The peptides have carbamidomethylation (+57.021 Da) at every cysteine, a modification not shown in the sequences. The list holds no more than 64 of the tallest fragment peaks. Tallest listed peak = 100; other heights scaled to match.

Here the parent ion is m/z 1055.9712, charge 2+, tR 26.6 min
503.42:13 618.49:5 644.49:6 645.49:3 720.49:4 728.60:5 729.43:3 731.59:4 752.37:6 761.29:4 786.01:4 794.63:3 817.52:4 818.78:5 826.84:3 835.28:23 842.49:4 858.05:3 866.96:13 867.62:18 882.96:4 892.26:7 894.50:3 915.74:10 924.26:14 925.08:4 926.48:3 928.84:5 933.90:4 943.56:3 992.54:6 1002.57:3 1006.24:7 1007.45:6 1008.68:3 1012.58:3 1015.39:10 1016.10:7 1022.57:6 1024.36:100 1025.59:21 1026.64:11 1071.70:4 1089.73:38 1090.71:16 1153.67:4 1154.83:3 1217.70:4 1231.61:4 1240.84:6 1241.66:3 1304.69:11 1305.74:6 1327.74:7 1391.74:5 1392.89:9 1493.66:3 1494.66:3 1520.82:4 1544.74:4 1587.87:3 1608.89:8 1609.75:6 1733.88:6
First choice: TYNPDESSKPNM(ox)IDAATLK, probability 99%
Modifications: oxidation on M12
Chemical formula: C89H143N23O34S
Calculated mass: 2109.9889 Da
Precursor mass error: -28.9 ppm
Bonds covered: 10 of 18
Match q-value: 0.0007
Taxon: Homo sapiens
Neutral mass: 2109.928 Da
Termini: one end was not made by the enzyme
Residues the ladder does not order: T1-Y2, N3-D5, N11-M12, A15-K19
What each peak is:
503.42 13 y5
618.49 5 y6
644.49 6 ?
645.49 3 ?
720.49 4 b6
728.60 5 ?
729.43 3 ?
731.59 4 y7
752.37 6 ?
761.29 4 ?
786.01 4 ?
794.63 3 ?
817.52 4 ?
818.78 5 ?
826.84 3 ?
835.28 23 ?
842.49 4 ?
858.05 3 ?
866.96 13 y16++ or b16-H2O++
867.62 18 ?
882.96 4 ?
892.26 7 ?
894.50 3 b8
915.74 10 ?
924.26 14 y17++
925.08 4 ?
926.48 3 ?
928.84 5 ?
933.90 4 ?
943.56 3 ?
992.54 6 y9
1002.57 3 ?
1006.24 7 ?
1007.45 6 ?
1008.68 3 ?
1012.58 3 ?
1015.39 10 ?
1016.10 7 ?
1022.57 6 b9
1024.36 100 ?
1025.59 21 ?
1026.64 11 ?
1071.70 4 y10-H2O
1089.73 38 y10
1090.71 16 y10 13C
1153.67 4 ?
1154.83 3 ?
1217.70 4 y11
1231.61 4 ?
1240.84 6 ?
1241.66 3 ?
1304.69 11 y12
1305.74 6 y12 13C
1327.74 7 ?
1391.74 5 y13
1392.89 9 ?
1493.66 3 b13
1494.66 3 b13 13C
1520.82 4 y14
1544.74 4 ?
1587.87 3 ?
1608.89 8 b14
1609.75 6 b14 13C
1733.88 6 b16-NH3

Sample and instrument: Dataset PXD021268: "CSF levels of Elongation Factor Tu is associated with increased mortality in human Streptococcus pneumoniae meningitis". Species: Homo sapiens. The digestion used trypsin. Run on LTQ Orbitrap, fragmented with CID. Fragment tolerance: 0.5 m/z.